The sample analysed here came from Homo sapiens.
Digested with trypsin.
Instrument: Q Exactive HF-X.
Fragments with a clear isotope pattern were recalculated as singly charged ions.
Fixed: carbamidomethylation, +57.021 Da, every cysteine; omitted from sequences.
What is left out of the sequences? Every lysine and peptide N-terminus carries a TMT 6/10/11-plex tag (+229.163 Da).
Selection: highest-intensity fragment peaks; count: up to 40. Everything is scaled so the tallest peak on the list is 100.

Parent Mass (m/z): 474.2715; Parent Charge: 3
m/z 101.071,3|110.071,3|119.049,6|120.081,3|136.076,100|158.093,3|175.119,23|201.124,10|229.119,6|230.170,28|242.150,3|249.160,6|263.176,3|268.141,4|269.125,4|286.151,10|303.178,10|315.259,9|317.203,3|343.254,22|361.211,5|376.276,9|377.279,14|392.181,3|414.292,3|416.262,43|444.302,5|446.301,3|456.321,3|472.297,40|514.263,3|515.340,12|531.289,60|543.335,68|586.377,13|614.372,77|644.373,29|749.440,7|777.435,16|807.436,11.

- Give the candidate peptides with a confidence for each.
  LEAAYLDLQR 0.99

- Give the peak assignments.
  101.071: immonium Q
136.076: immonium Y
158.093: y1-NH3
175.119: y1
201.124: int LD-CO
229.119: int LD
230.170: intact tag
242.150: int LQ
286.151: y2-NH3
303.178: y2
315.259: a1
343.254: b1
392.181: int YLD
416.262: y3
444.302: a2
472.297: b2
514.263: y4-NH3
515.340: a3
531.289: y4
543.335: b3
586.377: a4
614.372: b4
644.373: y5
749.440: a5
777.435: b5
807.436: y6

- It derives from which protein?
  Tubulin-specific chaperone A (TBCA, O75347), residues 71 to 80.